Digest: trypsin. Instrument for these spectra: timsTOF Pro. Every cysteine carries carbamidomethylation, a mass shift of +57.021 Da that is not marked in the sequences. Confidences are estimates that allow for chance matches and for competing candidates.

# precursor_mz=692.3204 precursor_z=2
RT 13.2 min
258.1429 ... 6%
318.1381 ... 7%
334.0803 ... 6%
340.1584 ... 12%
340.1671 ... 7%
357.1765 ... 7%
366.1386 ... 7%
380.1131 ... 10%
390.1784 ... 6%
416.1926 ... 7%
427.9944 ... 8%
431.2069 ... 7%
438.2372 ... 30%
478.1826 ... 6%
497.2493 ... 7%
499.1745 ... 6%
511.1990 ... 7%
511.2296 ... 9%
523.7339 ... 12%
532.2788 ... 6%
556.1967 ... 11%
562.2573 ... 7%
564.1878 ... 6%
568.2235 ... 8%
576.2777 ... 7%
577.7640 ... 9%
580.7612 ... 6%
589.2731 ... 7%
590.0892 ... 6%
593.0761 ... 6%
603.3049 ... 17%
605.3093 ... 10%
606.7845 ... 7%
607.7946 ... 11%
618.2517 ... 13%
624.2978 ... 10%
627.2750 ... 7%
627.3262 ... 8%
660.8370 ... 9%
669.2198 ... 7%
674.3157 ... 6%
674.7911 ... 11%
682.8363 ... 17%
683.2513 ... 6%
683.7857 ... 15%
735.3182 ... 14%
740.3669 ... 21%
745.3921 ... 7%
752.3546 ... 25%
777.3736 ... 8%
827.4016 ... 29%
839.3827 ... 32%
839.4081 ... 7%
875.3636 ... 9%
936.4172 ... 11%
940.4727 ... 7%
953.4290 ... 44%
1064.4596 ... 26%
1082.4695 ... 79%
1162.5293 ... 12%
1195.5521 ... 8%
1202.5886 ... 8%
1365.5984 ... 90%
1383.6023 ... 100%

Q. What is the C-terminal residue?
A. K (lysine).

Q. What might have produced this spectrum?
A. STIENSQDAYQK - very high

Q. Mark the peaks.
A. {"y2-NH3": 258.14, "IEN internal": 357.18, "b4": 431.21, "y3": 438.24, "y10-H2O 2+": 589.27, "y5": 624.30, "y6-NH3": 735.32, "y6": 752.35, "y7": 839.38, "b8": 875.36, "y8-NH3": 936.42, "y8": 953.43, "y9-H2O": 1064.46, "y9": 1082.47, "y10": 1195.55}